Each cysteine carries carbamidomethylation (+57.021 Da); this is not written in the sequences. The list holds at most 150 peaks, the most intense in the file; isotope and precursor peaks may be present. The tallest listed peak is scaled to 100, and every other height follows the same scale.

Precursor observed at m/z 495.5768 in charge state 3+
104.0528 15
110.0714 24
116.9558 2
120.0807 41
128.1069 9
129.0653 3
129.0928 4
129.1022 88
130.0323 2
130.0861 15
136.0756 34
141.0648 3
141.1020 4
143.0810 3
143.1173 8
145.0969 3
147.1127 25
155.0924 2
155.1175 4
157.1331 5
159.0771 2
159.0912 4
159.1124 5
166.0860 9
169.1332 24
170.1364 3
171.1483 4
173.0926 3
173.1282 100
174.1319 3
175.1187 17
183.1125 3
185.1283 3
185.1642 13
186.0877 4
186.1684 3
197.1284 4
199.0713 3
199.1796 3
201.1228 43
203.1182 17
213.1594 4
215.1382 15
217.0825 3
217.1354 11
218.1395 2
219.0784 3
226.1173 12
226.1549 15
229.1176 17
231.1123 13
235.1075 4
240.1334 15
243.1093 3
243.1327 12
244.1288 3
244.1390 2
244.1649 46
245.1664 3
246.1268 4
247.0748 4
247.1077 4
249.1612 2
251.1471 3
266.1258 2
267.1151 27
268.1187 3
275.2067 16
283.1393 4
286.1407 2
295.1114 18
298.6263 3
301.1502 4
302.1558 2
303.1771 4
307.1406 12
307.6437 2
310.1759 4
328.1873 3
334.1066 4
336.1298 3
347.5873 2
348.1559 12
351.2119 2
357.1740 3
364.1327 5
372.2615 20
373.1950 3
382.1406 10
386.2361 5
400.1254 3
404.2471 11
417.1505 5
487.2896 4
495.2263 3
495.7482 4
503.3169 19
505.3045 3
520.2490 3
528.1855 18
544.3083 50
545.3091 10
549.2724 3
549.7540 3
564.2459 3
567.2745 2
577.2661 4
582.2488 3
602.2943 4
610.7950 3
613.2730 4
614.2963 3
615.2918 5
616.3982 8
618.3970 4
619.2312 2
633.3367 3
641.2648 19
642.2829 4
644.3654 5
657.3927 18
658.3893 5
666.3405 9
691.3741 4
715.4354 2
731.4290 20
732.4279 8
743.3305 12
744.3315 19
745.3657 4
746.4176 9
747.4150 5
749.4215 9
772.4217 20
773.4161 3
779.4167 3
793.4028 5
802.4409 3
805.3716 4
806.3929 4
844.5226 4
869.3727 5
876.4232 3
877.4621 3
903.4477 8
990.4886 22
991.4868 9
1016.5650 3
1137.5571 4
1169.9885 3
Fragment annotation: 147.1127 [y1+ +K], 244.1649 [y2+ +P], 372.2615 [y3+ +K], 487.2896 [y4+ +D], 544.3083 [y5+ +G], 657.3927 [y6+ +L], 772.4217 [y7+ +D], 903.4477 [y8+ +M], 990.4886 [y9+ +S], 1137.5571 [y10+ +F], 201.1228 [b2+ +TV], 348.1559 [b3+ +M[+15.9949]], 582.2488 [b5+ +FS], 129.1022 [y1-H2O+], 130.0861 [y1-NH3+], 226.1549 [y2-H2O+], 183.1125 [b2-H2O+], 564.2459 [b5-H2O+], 173.1282 [a2+], 286.1407 [int. DLG], 301.1502 [int. GDK], 334.1066 [int. SMD], 364.1327 [int. M[+15.9949]FS-H2O], 382.1406 [int. M[+15.9949]FS], 104.0528 [imm M], 120.0807 [imm F], 174.1319 [a2+ 13C], 245.1664 [y2+ 13C], 545.3091 [y5+ 13C], 991.4868 [y9+ 13C]
Peptide call: TVM[+15.9949]FSMDLGDKPK - 99%
Mods: oxidation on M3; Elemental formula: C64H105N15O21S2; Monoisotopic mass: 1483.7051 Da; Backbone bonds with an ion: 11 of 12; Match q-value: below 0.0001; Protein match: TMED2 (MEDL_67900, A0A8S3VIF2); Stretches of unproven order: T1-V2

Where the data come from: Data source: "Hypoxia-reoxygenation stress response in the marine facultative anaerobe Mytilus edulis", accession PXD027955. The sample analysed here came from Mytilus edulis. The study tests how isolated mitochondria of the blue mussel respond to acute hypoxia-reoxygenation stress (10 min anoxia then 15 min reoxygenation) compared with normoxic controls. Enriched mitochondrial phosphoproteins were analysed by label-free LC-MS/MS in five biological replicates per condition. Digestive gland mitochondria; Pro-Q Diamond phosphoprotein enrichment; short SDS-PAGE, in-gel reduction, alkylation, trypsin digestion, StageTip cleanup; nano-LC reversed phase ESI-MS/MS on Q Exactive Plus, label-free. Conditions of this sample: material: digestive gland mitochondria; extract: phosphoprotein enrichment; treatment: normoxic control. Proteins were proteolysed with trypsin.